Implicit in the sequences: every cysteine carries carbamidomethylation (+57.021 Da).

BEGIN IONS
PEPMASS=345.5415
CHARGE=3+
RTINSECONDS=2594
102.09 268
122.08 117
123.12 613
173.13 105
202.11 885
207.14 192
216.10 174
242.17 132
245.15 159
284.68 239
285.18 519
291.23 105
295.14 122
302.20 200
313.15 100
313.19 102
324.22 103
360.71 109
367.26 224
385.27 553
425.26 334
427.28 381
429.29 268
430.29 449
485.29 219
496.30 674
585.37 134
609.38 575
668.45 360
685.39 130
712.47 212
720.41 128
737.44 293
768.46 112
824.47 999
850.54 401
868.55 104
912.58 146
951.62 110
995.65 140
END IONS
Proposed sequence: LPSQLAHRL [confident, 99%]
Chemical formula: C46H79N15O12; Precursor error: -0.6 ppm; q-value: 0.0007; From protein: Replication factor C subunit 3 (RFC3, P40938); Protein's organism: Homo sapiens; Measured neutral mass: 1033.603 Da; Order not shown by the fragments: L1-P2, H7-L9
Fragment ions:
y3+	425.26
y4+	496.30
y5+	609.38
y6+	737.44
y7+	824.47
y6-NH3+	720.41
y6-NH3++	360.71
int. PSQ-H2O	295.14
int. PSQ	313.15
int. QLA	313.19

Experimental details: Taxonomy: Homo sapiens. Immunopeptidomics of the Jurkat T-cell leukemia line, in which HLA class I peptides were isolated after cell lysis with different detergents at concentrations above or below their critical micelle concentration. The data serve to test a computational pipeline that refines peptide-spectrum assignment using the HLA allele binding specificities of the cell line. Undigested sample; no protease applied. What were the spectra measured on? Orbitrap Fusion Lumos.